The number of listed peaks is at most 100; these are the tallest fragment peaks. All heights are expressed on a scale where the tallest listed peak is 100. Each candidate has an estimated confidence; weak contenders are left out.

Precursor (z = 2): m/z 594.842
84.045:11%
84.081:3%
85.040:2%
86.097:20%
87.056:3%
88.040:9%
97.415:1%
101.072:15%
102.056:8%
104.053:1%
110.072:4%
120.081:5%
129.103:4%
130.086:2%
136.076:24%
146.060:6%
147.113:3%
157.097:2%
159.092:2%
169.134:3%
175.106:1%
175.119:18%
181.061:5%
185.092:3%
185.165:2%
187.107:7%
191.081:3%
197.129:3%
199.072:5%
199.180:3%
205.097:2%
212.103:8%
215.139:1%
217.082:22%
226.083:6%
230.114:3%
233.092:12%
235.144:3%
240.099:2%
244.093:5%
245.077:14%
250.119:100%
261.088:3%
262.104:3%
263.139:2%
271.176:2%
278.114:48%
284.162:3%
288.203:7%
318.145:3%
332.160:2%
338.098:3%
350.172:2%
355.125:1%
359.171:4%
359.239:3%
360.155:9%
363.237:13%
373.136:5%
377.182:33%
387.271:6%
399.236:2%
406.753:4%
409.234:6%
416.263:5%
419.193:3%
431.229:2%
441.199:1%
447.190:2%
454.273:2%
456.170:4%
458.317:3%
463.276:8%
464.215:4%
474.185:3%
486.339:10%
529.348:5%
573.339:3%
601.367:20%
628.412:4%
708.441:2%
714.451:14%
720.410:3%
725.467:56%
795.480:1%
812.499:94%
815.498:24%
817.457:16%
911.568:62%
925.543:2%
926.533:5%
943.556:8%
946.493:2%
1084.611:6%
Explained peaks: {"175.119": "y1", "288.203": "y2", "416.263": "y3", "529.348": "y4", "628.412": "y5", "725.467": "y6", "363.237": "y6 2+", "812.499": "y7", "406.753": "y7 2+", "911.568": "y8", "278.114": "b2", "377.182": "b3", "464.215": "b4", "271.176": "y2-NH3", "399.236": "y3-NH3", "708.441": "y6-NH3", "795.480": "y7-NH3", "261.088": "b2-NH3", "359.171": "b3-H2O", "360.155": "b3-NH3", "447.190": "b4-NH3", "87.056": "a1", "250.119": "a2", "157.097": "int SP-CO", "169.134": "int PV-CO", "185.092": "int SP", "187.107": "int VS", "197.129": "int PV", "235.144": "int YV-CO", "263.139": "int YV", "284.162": "int VSP", "332.160": "int YVS-H2O", "350.172": "int YVS", "84.045": "imm. Q-NH3", "86.097": "imm. L/I", "101.072": "imm. Q", "136.076": "imm. Y"}
First choice: NYVSPVIQLR (99%)
Explained intensity: 65%
Backbone bonds with an ion: 8 of 9
Observed mass: 1187.669 Da
Order not shown by the fragments: N1-Y2
Probably co-isolated: ENEPFDVALR (2+), giving b2 244.093, y3 359.239, b3 373.136, y5 573.339, y6 720.410, y7 817.457, y8 946.493

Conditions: The sample under study is from Photorhabdus laumondii. Proteolytic enzyme: trypsin. Note that the instrument was Q Exactive.